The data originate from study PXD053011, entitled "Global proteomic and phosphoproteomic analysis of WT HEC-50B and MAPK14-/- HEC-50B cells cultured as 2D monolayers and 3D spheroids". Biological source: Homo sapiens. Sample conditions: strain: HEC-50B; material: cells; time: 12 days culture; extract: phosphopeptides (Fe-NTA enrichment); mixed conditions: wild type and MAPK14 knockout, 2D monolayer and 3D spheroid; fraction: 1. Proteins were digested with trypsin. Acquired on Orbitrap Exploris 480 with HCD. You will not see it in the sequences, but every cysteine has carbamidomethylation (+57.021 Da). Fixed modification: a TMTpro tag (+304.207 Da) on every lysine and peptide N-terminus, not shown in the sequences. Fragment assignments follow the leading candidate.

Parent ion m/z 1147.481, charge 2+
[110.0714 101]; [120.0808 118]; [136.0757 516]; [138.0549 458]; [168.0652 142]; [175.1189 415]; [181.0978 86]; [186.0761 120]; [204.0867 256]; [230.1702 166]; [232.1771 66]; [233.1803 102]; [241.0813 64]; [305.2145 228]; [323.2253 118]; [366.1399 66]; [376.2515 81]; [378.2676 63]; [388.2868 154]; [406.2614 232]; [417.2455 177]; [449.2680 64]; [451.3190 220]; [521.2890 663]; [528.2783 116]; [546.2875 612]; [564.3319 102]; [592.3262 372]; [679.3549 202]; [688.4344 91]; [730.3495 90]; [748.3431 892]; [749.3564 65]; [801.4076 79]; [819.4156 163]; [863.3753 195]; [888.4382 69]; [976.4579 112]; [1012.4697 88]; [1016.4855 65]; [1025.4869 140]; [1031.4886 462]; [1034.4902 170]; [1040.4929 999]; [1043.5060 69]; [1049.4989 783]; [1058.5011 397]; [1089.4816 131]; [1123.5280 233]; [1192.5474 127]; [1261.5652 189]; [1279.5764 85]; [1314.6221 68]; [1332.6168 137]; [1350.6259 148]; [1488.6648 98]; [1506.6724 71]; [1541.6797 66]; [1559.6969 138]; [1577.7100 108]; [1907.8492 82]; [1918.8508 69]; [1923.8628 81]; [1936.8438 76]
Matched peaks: {"y1 +R": 175.1189, "y3 +LE": 417.2455, "y4 +E": 546.2875, "y6 +SD": 748.3431, "y7 +D": 863.3753, "y8 +L": 976.4579, "y9 +F": 1123.5280, "b1 +T": 406.2614, "b2 +D": 521.2890, "b3 +A": 592.3262, "b4 +S": 679.3549, "y4-H2O": 528.2783, "y10-H3PO4": 1192.5474, "y11-H3PO4": 1279.5764, "y12-H3PO4": 1350.6259, "b6-H3PO4": 819.4156, "a1": 378.2676, "a3": 564.3319, "imm F": 120.0808, "cleaved tag": 305.2145}
Peptide matches:
1) TDASS(ph)ASS(ph)FLDSDELER [fairly confident]
Explained intensity: 41%
Protein's organism: Homo sapiens
Residues the ladder does not order: S5-S8, S12-D13, L15-E16